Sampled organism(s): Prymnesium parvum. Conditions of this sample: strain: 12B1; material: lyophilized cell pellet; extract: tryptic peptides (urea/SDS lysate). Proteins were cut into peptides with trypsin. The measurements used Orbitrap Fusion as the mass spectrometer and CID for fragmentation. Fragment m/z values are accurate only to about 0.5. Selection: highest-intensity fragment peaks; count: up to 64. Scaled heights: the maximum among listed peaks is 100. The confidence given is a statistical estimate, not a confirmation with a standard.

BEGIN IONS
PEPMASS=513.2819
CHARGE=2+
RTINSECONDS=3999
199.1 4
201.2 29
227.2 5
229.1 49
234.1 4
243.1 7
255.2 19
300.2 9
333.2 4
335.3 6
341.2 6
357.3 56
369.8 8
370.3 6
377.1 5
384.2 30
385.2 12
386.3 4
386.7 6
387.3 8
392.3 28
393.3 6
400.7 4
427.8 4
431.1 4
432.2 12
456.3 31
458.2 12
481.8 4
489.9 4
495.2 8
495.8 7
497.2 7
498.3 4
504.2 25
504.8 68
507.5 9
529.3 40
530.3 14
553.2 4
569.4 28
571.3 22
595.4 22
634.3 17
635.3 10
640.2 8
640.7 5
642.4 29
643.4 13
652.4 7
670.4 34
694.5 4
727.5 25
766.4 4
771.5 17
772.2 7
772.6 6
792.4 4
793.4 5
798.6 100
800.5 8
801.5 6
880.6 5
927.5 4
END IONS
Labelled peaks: 234.1: y2 +SK, 335.3: y3 +T, 392.3: y4 +G, 529.3: y5 +H, 642.4: y6 +I, 771.5: y7 +E, 255.2: b2 +[Formyl]-LL, 384.2: b3 +E, 497.2: b4 +I, 634.3: b5 +H, 792.4: b7 +GT, 227.2: a2, 504.8: precursor-H2O(2+), 393.3: y4 iso1, 530.3: y5 iso1, 643.4: y6 iso1
Proposed peptide: [Formyl]-LLEIHGTSK (leaning, 75%); or anything else (doubtful, 25%)